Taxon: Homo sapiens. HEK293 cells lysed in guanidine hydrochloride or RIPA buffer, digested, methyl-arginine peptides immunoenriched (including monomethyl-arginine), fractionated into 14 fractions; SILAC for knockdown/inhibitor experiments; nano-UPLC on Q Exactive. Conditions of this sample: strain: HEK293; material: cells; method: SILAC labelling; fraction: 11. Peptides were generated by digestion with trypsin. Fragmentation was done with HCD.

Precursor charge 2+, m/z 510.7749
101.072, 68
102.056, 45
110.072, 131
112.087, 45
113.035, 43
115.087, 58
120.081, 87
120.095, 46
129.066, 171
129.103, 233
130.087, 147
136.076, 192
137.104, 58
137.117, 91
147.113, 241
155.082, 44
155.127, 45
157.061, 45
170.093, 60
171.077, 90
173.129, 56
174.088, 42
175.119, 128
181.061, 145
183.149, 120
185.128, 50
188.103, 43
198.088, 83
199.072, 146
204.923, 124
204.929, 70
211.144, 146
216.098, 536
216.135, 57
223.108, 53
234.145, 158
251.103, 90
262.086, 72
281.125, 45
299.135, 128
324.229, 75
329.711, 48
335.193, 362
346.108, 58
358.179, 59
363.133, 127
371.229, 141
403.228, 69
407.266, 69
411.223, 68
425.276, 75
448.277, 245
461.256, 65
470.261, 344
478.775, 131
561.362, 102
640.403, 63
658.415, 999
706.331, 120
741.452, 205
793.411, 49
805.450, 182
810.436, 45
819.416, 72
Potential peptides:
* TNM(ox)PIITSK (prob. 99%)
Modifications: oxidation on M3
Matched intensity: 64%
Cleavages seen: 7 of 8
Protein match: tRNA-splicing endonuclease subunit Sen2 (TSEN2, Q8NCE0)
Precursor neutral mass: 1019.535 Da
Order not shown by the fragments: T1-N2
Labelled peaks: 147.113 y1 | 234.145 y2 | 335.193 y3 | 448.277 y4 | 561.362 y5 | 658.415 y6 | 329.711 y6^2 | 805.450 y7 | 403.228 y7^2 | 216.098 b2 | 363.133 b3 | 129.103 y1-H2O | 130.087 y1-NH3 | 216.135 y2-H2O | 640.403 y6-H2O | 741.452 y7-CH4SO | 371.229 y7-CH4SO^2 | 198.088 b2-H2O | 199.072 b2-NH3 | 299.135 b3-CH4SO | 346.108 b3-NH3 | 810.436 b8-CH4SO | 188.103 a2 | 478.775 precursor-CH4SO^2 | 183.149 internal PI-CO | 211.144 internal PI | 262.086 internal NM(ox) | 324.229 internal PII | 358.179 internal M(ox)PI | 425.276 internal PIIT